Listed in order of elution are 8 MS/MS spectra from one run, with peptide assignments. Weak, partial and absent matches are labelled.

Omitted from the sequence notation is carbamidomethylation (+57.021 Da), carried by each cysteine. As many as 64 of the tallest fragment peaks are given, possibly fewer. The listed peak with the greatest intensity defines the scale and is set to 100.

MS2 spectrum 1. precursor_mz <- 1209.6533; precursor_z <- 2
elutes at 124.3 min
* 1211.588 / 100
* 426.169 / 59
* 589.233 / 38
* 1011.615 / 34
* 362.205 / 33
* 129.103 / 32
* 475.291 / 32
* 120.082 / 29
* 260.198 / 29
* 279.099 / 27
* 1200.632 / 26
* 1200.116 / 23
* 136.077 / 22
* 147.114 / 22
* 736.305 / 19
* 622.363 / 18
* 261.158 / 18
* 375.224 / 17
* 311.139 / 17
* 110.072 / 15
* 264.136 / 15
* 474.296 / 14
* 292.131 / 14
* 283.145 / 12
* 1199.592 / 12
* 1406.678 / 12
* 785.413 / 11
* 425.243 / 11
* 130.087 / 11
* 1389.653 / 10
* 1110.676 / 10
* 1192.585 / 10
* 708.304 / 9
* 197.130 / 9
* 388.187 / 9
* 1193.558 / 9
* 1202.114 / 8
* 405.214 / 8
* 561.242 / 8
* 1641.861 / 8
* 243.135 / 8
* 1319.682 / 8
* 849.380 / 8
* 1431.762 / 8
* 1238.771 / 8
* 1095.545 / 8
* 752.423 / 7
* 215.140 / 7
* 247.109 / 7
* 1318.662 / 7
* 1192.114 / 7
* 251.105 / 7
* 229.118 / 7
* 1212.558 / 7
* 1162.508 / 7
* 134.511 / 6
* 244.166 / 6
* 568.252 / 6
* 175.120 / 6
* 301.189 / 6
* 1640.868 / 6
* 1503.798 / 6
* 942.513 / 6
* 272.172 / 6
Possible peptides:
1) QYLESEDNSIKVPVVEIVDIK with an M+1 precursor	0.99
Modifications: none | Molecular formula: C108H177N25O37 | Matched intensity: 32% | Protein: Lmo1p (LMO1, A0A1D8PR98) | Order not fixed by the main ion series: Q1-Y2, S5-I10, P13-I17
Ions assigned:
y1-H2O 129.103
y1-NH3 130.087
Y immonium 136.077
y1 147.114
y2 260.198
a2 264.136
b2 292.131
y3 375.224
b3-NH3 388.187
b3 405.214
internal-PVVE 425.243
y4 474.296
y17^2+ 942.513
y9 1011.615
y10 1110.676
b10-NH3 1162.508
precursor-NH3^2+ 1200.632
y11 1238.771
b12-NH3 1389.653
b12 1406.678

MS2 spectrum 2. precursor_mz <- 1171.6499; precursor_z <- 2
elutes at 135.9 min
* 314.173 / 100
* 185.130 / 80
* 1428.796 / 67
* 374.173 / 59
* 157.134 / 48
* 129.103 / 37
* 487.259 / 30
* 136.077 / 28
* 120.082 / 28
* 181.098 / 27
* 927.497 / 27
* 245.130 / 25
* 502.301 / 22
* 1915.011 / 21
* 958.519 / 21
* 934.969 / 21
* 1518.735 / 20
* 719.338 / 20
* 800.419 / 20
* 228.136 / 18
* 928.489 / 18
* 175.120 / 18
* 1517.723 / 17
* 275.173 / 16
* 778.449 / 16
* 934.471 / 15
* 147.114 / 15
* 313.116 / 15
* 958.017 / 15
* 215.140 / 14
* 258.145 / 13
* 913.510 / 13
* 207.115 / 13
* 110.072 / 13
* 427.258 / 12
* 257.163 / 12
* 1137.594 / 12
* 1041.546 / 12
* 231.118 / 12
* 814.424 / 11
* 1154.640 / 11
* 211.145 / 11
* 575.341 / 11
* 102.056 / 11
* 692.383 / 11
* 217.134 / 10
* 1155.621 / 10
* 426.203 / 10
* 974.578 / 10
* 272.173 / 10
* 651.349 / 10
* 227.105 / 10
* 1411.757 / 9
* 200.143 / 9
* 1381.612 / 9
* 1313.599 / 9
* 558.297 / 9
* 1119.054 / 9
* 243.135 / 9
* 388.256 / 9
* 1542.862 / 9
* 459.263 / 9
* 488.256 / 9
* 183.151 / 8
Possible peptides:
1) AIELPFEIPKDNPVYINIQK with an M+1 precursor	0.99
Modifications: none | Molecular formula: C110H173N25O31 | Matched intensity: 66% | Protein: Protein RER1 (CAALFM_C703800WA, A0A1D8PRG8) | Order not fixed by the main ion series: A1-I2, P5-E7, P9-N12, P13-V14, Y15-I16
Ions assigned:
E immonium 102.056
F immonium 120.082
y1-H2O 129.103
Y immonium 136.077
y1 147.114
a2 157.134
internal-LP-CO 183.151
b2 185.130
internal-IN-CO 200.143
internal-LP 211.145
internal-IE-CO 215.140
internal-PF-CO 217.134
internal-IN 228.136
internal-IE 243.135
internal-PF 245.130
y2-H2O 257.163
y2-NH3 258.145
y2 275.173
b3 314.173
internal-PFE 374.173
y3 388.256
internal-DNPV 426.203
b4 427.258
internal-ELPF 487.259
y4 502.301
internal-PKDNPV 651.349
y6 778.449
b7 800.419
b8 913.510
y16^2+ 958.017
y16^2+ isotope 958.519
y8 974.578
y12-NH3 1411.757
y12 1428.796

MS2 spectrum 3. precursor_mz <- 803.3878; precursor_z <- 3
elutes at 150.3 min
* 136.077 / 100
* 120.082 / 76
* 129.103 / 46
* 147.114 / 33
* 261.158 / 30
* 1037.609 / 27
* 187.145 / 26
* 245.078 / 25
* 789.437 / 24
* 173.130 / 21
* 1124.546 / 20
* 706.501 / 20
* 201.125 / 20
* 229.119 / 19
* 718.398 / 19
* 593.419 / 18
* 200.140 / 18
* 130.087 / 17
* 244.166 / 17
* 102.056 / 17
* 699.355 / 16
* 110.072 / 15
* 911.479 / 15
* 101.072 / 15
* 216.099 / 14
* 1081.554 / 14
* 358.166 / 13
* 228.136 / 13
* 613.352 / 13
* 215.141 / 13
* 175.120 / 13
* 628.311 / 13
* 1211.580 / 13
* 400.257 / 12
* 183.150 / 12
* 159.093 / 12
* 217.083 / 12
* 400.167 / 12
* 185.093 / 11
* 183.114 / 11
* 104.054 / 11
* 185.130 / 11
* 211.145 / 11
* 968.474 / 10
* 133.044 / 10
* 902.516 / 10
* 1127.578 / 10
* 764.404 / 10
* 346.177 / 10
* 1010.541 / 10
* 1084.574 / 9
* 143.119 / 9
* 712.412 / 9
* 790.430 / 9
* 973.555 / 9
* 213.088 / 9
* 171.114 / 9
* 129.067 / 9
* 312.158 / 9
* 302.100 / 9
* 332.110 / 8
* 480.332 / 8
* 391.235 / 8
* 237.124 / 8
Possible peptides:
1) EDIIGMATYSISPDNVAGYFNK with an M+3 precursor	0.90
Modifications: none | Molecular formula: C107H161N25O36S | Matched intensity: 42% | Protein: Cox11p (COX11, Q59PA0) | Order not fixed by the main ion series: E1-D2, I4-I11, P13-V16, G18-F20
Ions assigned:
a1 102.056
M immonium 104.054
F immonium 120.082
y1-H2O 129.103
y1-NH3 130.087
Y immonium 136.077
y1 147.114
a2 217.083
internal-VAG 228.136
b2 245.078
y2 261.158
b3 358.166
y5 628.311
y6 699.355
y10 1124.546
y11 1211.580

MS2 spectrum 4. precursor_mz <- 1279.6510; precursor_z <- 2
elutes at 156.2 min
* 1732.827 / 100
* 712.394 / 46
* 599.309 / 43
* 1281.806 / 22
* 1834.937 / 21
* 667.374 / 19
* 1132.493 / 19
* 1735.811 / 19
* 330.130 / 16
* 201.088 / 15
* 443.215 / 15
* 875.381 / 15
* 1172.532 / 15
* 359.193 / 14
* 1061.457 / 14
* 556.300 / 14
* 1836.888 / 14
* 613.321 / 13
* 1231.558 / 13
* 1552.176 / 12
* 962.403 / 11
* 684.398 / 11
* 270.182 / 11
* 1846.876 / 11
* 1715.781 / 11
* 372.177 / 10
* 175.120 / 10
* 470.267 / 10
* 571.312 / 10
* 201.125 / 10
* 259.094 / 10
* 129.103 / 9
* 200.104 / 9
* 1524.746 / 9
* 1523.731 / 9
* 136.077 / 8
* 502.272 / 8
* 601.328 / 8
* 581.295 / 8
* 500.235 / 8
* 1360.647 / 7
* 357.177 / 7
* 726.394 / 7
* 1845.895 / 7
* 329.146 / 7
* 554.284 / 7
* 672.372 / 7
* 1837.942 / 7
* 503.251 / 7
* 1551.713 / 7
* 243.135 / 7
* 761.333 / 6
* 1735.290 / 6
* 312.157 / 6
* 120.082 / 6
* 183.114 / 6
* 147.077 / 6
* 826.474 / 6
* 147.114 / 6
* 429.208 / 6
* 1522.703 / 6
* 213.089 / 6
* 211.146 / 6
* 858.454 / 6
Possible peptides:
1) IGVAEELIPLYQVAWNEEGSPDK with an M+1 precursor	0.99
Modifications: none | Molecular formula: C116H177N27O38 | Matched intensity: 60% | Protein: Acetyl-CoA carboxylase (ACC1, A0A1D8PRR7) | Order not fixed by the main ion series: I1-V3, A4-E5, P9-L10, Y11-Q12, G19-S20, P21-D22
Ions assigned:
y1-H2O 129.103
Y immonium 136.077
y1 147.114
internal-AE 201.088
internal-IP 211.146
internal-PD 213.089
internal-EL 243.135
internal-EE 259.094
b3 270.182
internal-AEE 330.130
internal-GVAE 357.177
y3 359.193
internal-EEL 372.177
y4-NH3 429.208
internal-AEEL 443.215
b5 470.267
internal-PLYQ 502.272
y5 503.251
a6 571.312
b6-H2O 581.295
b6 599.309
internal-PLYQVA 672.372
a7 684.398
b7 712.394
y7 761.333
y8 875.381
y9 1061.457
y10 1132.493
y11 1231.558
y13 1522.703
y15-NH3 1715.781
y15 1732.827
y16 1845.895

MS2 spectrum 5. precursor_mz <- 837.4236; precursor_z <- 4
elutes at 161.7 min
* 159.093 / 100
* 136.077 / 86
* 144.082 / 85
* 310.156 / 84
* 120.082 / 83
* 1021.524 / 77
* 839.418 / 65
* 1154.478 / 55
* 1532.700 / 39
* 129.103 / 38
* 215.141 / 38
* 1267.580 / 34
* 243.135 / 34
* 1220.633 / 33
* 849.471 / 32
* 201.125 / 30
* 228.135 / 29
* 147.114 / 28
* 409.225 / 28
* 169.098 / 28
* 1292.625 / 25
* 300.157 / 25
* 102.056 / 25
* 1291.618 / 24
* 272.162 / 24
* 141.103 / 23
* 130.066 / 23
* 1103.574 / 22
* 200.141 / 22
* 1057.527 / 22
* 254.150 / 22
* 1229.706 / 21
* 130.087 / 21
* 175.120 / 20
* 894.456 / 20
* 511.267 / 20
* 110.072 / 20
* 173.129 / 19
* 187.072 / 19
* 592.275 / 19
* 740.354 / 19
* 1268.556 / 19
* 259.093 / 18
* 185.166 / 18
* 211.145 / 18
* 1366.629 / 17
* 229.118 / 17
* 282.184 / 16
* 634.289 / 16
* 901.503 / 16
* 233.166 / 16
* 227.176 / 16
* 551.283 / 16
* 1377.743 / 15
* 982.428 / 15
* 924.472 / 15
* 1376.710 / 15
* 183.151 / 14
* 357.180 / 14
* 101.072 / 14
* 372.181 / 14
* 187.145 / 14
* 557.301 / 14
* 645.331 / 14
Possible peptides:
1) AASDLVTIELPASSYEGYNLEVPALSFETEK with an M+3 precursor	0.55
2) other	0.45
Ions assigned:
E immonium 102.056
F immonium 120.082
y1-H2O 129.103
y1-NH3 130.087
Y immonium 136.077
y1 147.114
internal-ALS-H2O 254.150
internal-ALS 272.162
internal-LPA 282.184
internal-NLE 357.180
y9^2+ 511.267
b6 557.301
internal-PALSFE 645.331
y6 740.354
y8 924.472
y9 1021.524
y10-NH3 1103.574

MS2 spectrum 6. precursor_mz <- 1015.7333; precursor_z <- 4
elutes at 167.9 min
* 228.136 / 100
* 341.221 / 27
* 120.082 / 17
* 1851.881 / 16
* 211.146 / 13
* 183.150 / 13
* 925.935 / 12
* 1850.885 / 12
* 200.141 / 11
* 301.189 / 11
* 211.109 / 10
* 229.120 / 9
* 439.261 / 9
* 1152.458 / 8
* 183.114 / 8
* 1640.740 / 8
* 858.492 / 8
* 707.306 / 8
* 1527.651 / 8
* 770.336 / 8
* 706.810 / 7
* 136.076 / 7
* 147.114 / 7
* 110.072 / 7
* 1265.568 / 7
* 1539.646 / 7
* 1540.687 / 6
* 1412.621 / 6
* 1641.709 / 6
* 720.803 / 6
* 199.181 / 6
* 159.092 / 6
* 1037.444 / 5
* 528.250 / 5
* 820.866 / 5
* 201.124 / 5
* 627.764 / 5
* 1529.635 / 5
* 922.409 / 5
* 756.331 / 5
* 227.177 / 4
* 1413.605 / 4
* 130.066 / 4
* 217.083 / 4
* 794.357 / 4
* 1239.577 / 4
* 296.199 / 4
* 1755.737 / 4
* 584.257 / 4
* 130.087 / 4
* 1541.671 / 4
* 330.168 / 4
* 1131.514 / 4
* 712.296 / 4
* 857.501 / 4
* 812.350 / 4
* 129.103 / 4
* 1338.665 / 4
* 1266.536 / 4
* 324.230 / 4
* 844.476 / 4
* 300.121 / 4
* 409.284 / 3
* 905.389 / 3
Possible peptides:
1) LNIIDTPGFGNNVDNHDSWVPIIDFIDDQHESYMK with an M+1 precursor	0.80
2) other	0.20
Ions assigned:
H immonium 110.072
F immonium 120.082
y1-H2O 129.103
y1-NH3 130.087
Y immonium 136.076
y1 147.114
W immonium 159.092
internal-PI-CO 183.150
internal-II-CO 199.181
a2 200.141
internal-ID-CO 201.124
b2-NH3 211.109
internal-PI 211.146
internal-DT 217.083
internal-II 227.177
b2 228.136
internal-ID 229.120
internal-PII 324.230
internal-IDT 330.168
b3 341.221
internal-PIID 439.261
y4 528.250
y11^2+ 706.810
y11^2+ isotope 707.306
y6 794.357
y13-NH3^2+ 812.350
y13^2+ 820.866
y7-NH3 905.389
y7 922.409
y15^2+ 925.935
y8 1037.444
y9 1152.458
y10 1265.568
b13-NH3 1338.665
y11 1412.621
y12 1527.651
y13 1640.740
y15 1850.885
y15 isotope 1851.881

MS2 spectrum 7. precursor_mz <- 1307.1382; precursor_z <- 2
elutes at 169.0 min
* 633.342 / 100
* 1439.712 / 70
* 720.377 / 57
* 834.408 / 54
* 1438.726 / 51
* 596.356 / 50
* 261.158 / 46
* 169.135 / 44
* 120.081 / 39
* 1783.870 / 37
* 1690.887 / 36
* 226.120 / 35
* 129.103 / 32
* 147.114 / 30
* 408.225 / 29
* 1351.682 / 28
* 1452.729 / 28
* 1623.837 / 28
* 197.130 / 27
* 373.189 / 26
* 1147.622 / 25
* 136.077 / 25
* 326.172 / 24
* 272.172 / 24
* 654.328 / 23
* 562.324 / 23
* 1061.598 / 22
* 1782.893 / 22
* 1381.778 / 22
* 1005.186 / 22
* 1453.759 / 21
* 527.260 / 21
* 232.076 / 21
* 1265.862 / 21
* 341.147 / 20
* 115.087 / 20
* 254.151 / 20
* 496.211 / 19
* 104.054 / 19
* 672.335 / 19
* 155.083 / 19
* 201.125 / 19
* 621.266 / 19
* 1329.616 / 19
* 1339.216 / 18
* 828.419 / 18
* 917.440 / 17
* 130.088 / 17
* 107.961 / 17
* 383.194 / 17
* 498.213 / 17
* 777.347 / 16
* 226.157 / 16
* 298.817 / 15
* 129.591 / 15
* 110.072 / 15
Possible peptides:
1) LSMDGPVECALSGFSLLNSPQFNK with an M+2 precursor	0.90
Modifications: only the fixed ones | Molecular formula: C114H179N29O37S2 | Matched intensity: 40% | Protein: malate dehydrogenase (oxaloacetate-decarboxylating) (MAE1, Q5A4M2) | Order not fixed by the main ion series: L1-S2, M3-E8, C9-L11, S12-F14, S15-L17, P20-Q21
Ions assigned:
M immonium 104.054
F immonium 120.081
y1-H2O 129.103
y1-NH3 130.088
y1 147.114
b2 201.125
internal-GPV 254.151
y2 261.158
internal-PVE 326.172
internal-PQF 373.189
internal-GPVE 383.194
y3 408.225
y5 633.342
y6 720.377
y7 834.408
y10 1147.622
y13 1438.726
y16 1782.893

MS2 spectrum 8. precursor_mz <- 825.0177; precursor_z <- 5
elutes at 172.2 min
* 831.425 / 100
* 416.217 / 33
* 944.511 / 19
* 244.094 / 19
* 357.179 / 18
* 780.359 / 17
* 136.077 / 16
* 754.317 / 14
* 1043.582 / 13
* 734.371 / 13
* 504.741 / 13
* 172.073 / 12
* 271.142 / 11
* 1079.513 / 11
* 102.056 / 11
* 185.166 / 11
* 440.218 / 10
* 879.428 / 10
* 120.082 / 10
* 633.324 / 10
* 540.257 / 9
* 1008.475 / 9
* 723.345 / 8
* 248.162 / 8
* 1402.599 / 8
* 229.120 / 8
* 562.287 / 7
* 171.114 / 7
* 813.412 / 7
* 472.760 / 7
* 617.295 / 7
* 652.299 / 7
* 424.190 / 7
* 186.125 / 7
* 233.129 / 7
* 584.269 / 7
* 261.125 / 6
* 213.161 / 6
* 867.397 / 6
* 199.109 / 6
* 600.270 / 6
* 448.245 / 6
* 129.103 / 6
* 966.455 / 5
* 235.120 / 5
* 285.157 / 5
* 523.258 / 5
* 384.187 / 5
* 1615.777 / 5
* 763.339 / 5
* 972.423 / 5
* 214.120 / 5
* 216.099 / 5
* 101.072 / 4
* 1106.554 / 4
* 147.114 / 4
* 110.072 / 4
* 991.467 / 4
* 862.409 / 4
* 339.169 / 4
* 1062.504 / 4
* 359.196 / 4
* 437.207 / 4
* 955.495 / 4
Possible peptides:
1) QDLPYYVEALGNVVSNTQFAPHEFNEIVLPTANAETK with an M+2 precursor	0.70
2) QDLPYYVEALGN(deam)VVSNTQFAPHEFNEIVLPTANAETK with an M+1 precursor	0.05
3) QDLPYYVEALGNVVSN(deam)TQFAPHEFNEIVLPTANAETK with an M+1 precursor	0.05
4) other	0.20
Either deamidation, or the instrument picked a heavier isotope.
Protein: Cytochrome b-c1 complex subunit 2, mitochondrial (QCR2, P83782)
Ions assigned (top candidate):
a1 101.072
E immonium 102.056
H immonium 110.072
F immonium 120.082
y1-H2O 129.103
Y immonium 136.077
y1 147.114
internal-LG 171.114
internal-GN 172.073
internal-IV-CO 185.166
internal-NV-CO 186.125
internal-PT 199.109
internal-IV 213.161
internal-NV 214.120
a2 216.099
internal-DL 229.120
internal-PY-CO 233.129
internal-PH 235.120
b2 244.094
y2 248.162
internal-PY 261.125
internal-GNV 271.142
internal-LGN 285.157
b3-H2O 339.169
b3 357.179
y3-H2O 359.196
internal-PTAN 384.187
y8^2+ 416.217
internal-PYY 424.190
b4-NH3 437.207
y4 448.245
y9^2+ 472.760
internal-PYYV 523.258
y5 562.287
internal-PTANAE 584.269
b5-NH3 600.270
b5 617.295
y6 633.324
internal-PYYVE 652.299
y7 734.371
internal-PHEFNE 754.317
b6-NH3 763.339
b6 780.359
y8-H2O 813.412
y8 831.425
b7-NH3 862.409
b7 879.428
y9 944.511
y17^2+ 955.495
b8 1008.475
y10 1043.582
b9 1079.513

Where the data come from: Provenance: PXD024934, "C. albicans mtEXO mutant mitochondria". The sample is from Candida albicans. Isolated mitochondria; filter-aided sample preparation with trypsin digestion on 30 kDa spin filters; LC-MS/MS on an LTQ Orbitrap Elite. Experimental condition: material: isolated mitochondria; extract: FASP trypsin digest. The protease used was trypsin. The measurements used LTQ Orbitrap Elite as the mass spectrometer and HCD for fragmentation.